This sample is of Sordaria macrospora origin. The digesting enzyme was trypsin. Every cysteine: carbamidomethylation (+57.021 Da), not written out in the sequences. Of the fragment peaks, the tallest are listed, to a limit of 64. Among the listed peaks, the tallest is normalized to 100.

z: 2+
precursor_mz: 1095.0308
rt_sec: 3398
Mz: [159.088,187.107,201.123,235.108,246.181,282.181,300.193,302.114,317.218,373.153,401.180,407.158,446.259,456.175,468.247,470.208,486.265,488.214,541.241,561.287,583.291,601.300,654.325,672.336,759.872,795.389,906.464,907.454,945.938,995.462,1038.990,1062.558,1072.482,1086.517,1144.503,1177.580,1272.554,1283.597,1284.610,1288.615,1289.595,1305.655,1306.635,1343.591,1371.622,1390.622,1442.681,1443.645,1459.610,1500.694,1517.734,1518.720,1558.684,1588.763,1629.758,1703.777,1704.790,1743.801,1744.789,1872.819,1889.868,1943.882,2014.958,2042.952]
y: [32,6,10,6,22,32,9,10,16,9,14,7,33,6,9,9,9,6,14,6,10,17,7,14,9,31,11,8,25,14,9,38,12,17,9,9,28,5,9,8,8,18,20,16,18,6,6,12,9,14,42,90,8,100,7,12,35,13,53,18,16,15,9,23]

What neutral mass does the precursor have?
That works out to 2188.047 Da: (m/z − 1.00728) × 2.

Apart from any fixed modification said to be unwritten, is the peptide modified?
No modification to report.

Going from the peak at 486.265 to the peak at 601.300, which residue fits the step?
Peak-to-peak difference 115.035; matches aspartate (D), residue mass 115.027.

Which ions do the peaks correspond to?
- y2 +VK, 246.181
- y3 +A, 317.218
- y4 +E, 446.259
- y5 +D, 561.287
- y8 +PTF, 906.464
- y9 +R, 1062.558
- y10 +D, 1177.580
- y11 +Q, 1305.655
- y13 +PD, 1517.734
- y14 +A, 1588.763
- y15 +D, 1703.777
- y16 +W, 1889.868
- b2 +LS, 201.123
- b3 +V, 300.193
- b4 +W, 486.265
- b5 +D, 601.300
- b6 +A, 672.336
- b11, 1283.597
- b15, 1743.801
- b16 +E, 1872.819
- b17 +A, 1943.882
- b18 +V, 2042.952
- y11-17, 1288.615
- y13-17, 1500.694
- b3-18, 282.181
- b5-18, 583.291
- b6-18, 654.325
- b9-17, 995.462
- a18, 2014.958
- p-17(2+), 1086.517
- int. SV, 187.107
- int. WD, 302.114
- int. WDA, 373.153
- int. VWD, 401.180
- int. PDQD, 456.175
- int. WDAP, 470.208
- int. SVWD, 488.214

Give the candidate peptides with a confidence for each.
LSVWDAPDQDRPTFDEAVK
Estimated confidence: 99%